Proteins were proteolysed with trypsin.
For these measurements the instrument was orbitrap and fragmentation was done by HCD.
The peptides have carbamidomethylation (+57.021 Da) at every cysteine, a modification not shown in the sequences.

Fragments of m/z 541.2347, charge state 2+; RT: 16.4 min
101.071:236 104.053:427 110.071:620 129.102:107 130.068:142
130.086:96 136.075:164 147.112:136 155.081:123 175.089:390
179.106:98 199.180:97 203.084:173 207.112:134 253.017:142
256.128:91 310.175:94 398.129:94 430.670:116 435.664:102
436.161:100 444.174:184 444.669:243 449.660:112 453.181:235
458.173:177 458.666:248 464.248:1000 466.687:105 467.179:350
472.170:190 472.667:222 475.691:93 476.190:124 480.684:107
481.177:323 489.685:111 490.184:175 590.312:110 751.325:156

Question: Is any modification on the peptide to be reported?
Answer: None to report.

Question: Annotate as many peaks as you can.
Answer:
* 101.07 = immonium Q
* 104.05 = immonium M
* 129.10 = y1-18
* 130.09 = y1-17
* 136.08 = immonium Y
* 147.11 = y1
* 175.09 = a2
* 203.08 = b2
* 310.18 = y2
* 464.25 = y4
* 751.33 = y7

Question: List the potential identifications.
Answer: MAQDGDPGYK
ID confidence: secure

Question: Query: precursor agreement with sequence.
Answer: The m/z should be 541.2346 in theory, so the error is +0.2 ppm.

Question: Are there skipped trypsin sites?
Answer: Zero missed sites.